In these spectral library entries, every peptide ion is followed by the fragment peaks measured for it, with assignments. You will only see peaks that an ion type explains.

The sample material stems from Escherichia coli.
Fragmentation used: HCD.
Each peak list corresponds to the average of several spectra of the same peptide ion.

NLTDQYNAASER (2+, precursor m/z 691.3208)
- moz = 136.076, h = 3, ann = imm(Y)
- moz = 175.119, h = 18, ann = y1
- moz = 200.140, h = 100, ann = a2
- moz = 211.108, h = 6, ann = b2-NH3
- moz = 228.135, h = 39, ann = b2
- moz = 244.093, h = 4, ann = internal-DQ
- moz = 304.160, h = 4, ann = y2
- moz = 311.173, h = 3, ann = b3-H2O
- moz = 312.156, h = 7, ann = b3-NH3
- moz = 327.129, h = 3, ann = internal-TDQ-H2O
- moz = 329.183, h = 8, ann = b3
- moz = 345.142, h = 5, ann = internal-TDQ
- moz = 391.195, h = 15, ann = y3
- moz = 444.212, h = 3, ann = b4
- moz = 460.712, h = 3, ann = y8-H2O++
- moz = 462.234, h = 13, ann = y4
- moz = 533.269, h = 14, ann = y5
- moz = 630.285, h = 4, ann = y6-NH3
- moz = 647.314, h = 29, ann = y6
- moz = 648.309, h = 6, ann = y6 M+1
- moz = 810.375, h = 31, ann = y7
- moz = 920.417, h = 3, ann = b8
- moz = 921.405, h = 10, ann = y8-NH3
- moz = 938.435, h = 25, ann = y8
- moz = 1053.460, h = 35, ann = y9
- moz = 1136.491, h = 4, ann = y10-H2O
- moz = 1154.506, h = 51, ann = y10
Estimated probability: 99%

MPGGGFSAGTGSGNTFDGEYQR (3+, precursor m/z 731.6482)
- moz = 120.081, h = 57, ann = imm(F)
- moz = 136.076, h = 20, ann = imm(Y)
- moz = 158.093, h = 7, ann = y1-NH3
- moz = 175.119, h = 59, ann = y1
- moz = 201.105, h = 7, ann = a2
- moz = 212.104, h = 12, ann = internal-PGG
- moz = 229.100, h = 7, ann = b2
- moz = 269.125, h = 11, ann = internal-PGGG
- moz = 273.121, h = 7, ann = internal-GNT
- moz = 286.152, h = 10, ann = y2-NH3
- moz = 303.178, h = 10, ann = y2
- moz = 416.193, h = 16, ann = internal-PGGGF
- moz = 466.241, h = 34, ann = y3
- moz = 519.238, h = 7, ann = a6
- moz = 547.235, h = 9, ann = b6
- moz = 595.284, h = 9, ann = y4
- moz = 616.260, h = 8, ann = b7-H2O
- moz = 652.305, h = 100, ann = y5
- moz = 705.306, h = 11, ann = b8
- moz = 749.323, h = 7, ann = y6-H2O
- moz = 762.327, h = 10, ann = b9
- moz = 767.332, h = 98, ann = y6
- moz = 914.400, h = 63, ann = y7
- moz = 1015.454, h = 21, ann = y8
- moz = 1112.469, h = 9, ann = y9-NH3
- moz = 1129.493, h = 9, ann = y9
- moz = 1169.492, h = 9, ann = y10-NH3
- moz = 1186.517, h = 8, ann = y10
Estimated probability: 99%

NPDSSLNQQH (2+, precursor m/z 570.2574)
- moz = 156.077, h = 100, ann = y1
- moz = 184.108, h = 17, ann = a2
- moz = 185.092, h = 25, ann = internal-PD-CO
- moz = 195.077, h = 48, ann = b2-NH3
- moz = 212.103, h = 39, ann = b2
- moz = 213.087, h = 27, ann = internal-PD
- moz = 243.109, h = 19, ann = internal-NQ
- moz = 257.125, h = 7, ann = internal-QQ
- moz = 266.125, h = 20, ann = y2-H2O
- moz = 267.109, h = 36, ann = y2-NH3
- moz = 284.135, h = 21, ann = y2
- moz = 300.120, h = 11, ann = internal-PDS
- moz = 310.103, h = 30, ann = b3-NH3
- moz = 327.130, h = 6, ann = b3
- moz = 371.168, h = 10, ann = internal-NQQ
- moz = 394.184, h = 13, ann = y3-H2O
- moz = 395.167, h = 28, ann = y3-NH3
- moz = 397.137, h = 13, ann = b4-NH3
- moz = 412.193, h = 10, ann = y3
- moz = 509.211, h = 19, ann = y4-NH3
- moz = 513.235, h = 24, ann = y9++
- moz = 526.237, h = 48, ann = y4
- moz = 622.294, h = 23, ann = y5-NH3
- moz = 639.322, h = 34, ann = y5
- moz = 726.355, h = 21, ann = y6
- moz = 813.387, h = 34, ann = y7
- moz = 928.415, h = 20, ann = y8
Estimated probability: 99%

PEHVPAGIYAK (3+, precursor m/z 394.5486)
- moz = 102.055, h = 4, ann = imm(E)
- moz = 110.072, h = 89, ann = imm(H)
- moz = 129.102, h = 49, ann = y1-H2O
- moz = 130.087, h = 31, ann = y1-NH3
- moz = 136.076, h = 58, ann = imm(Y)
- moz = 141.102, h = 20, ann = internal-PA-CO
- moz = 143.118, h = 22, ann = internal-GI-CO
- moz = 147.113, h = 52, ann = y1
- moz = 169.097, h = 12, ann = internal-PA
- moz = 171.113, h = 9, ann = internal-GI
- moz = 182.585, h = 7, ann = b3++
- moz = 197.129, h = 14, ann = internal-VP
- moz = 200.140, h = 8, ann = y2-H2O
- moz = 201.124, h = 18, ann = y2-NH3
- moz = 209.092, h = 7, ann = b2-H2O
- moz = 209.140, h = 10, ann = internal-HV-CO
- moz = 218.150, h = 36, ann = y2
- moz = 226.119, h = 24, ann = internal-PAG
- moz = 237.135, h = 7, ann = internal-HV
- moz = 242.150, h = 12, ann = internal-AGI
- moz = 249.098, h = 12, ann = internal-EH-H2O
- moz = 267.109, h = 17, ann = internal-EH
- moz = 280.646, h = 7, ann = b5++
- moz = 339.203, h = 15, ann = internal-PAGI
- moz = 346.150, h = 10, ann = b3-H2O
- moz = 360.208, h = 27, ann = y7++
- moz = 364.161, h = 100, ann = b3
- moz = 366.177, h = 6, ann = internal-EHV
- moz = 381.214, h = 41, ann = y3
- moz = 435.235, h = 17, ann = a4
- moz = 463.230, h = 43, ann = b4
- moz = 502.267, h = 6, ann = internal-PAGIY
- moz = 551.319, h = 32, ann = y5
- moz = 622.357, h = 35, ann = y6
- moz = 688.341, h = 11, ann = b7
- moz = 719.408, h = 18, ann = y7
Estimated probability: 99%

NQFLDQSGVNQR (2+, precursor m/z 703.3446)
- moz = 120.081, h = 23, ann = imm(F)
- moz = 175.119, h = 17, ann = y1
- moz = 201.123, h = 8, ann = internal-LD-CO
- moz = 226.082, h = 39, ann = b2-NH3
- moz = 229.118, h = 16, ann = internal-LD
- moz = 243.109, h = 100, ann = b2
- moz = 357.177, h = 67, ann = internal-LDQ
- moz = 373.148, h = 12, ann = b3-NH3
- moz = 390.177, h = 55, ann = b3
- moz = 417.221, h = 19, ann = y3
- moz = 573.311, h = 27, ann = y5
- moz = 660.343, h = 38, ann = y6
- moz = 771.374, h = 14, ann = y7-NH3
- moz = 788.400, h = 43, ann = y7
- moz = 886.406, h = 6, ann = y8-NH3
- moz = 903.426, h = 64, ann = y8
- moz = 1016.512, h = 54, ann = y9
- moz = 1163.580, h = 55, ann = y10
Estimated probability: 99%